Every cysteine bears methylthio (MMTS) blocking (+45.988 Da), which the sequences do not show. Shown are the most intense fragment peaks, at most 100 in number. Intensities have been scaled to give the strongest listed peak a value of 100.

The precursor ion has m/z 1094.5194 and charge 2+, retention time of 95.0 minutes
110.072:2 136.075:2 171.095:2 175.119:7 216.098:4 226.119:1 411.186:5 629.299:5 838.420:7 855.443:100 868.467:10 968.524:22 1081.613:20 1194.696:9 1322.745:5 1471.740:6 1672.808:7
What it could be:
1) NTNDANSCQIIIPQNQVNR, firm
Modified residues: only the fixed ones
Calculated monoisotopic mass: 2187.0161 Da
Mass error: +3.7 ppm
Bond coverage: 9 of 18
Annotation:
y7 855.443
y8 968.524
y9 1081.613
y10 1194.696
y1 175.119
y14 1672.808
y7-17 838.420
y12 1471.740
y11 1322.745
b2 216.098
int(PQ) 226.119

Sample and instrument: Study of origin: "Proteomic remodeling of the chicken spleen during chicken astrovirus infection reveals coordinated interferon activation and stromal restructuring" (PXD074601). Organism(s): Gallus gallus. Sample conditions: strain: specific-pathogen-free White Leghorn; material: spleen; time: 4 days post-infection. The proteins had been digested by trypsin. Tandem mass spectra were obtained on Q Exactive.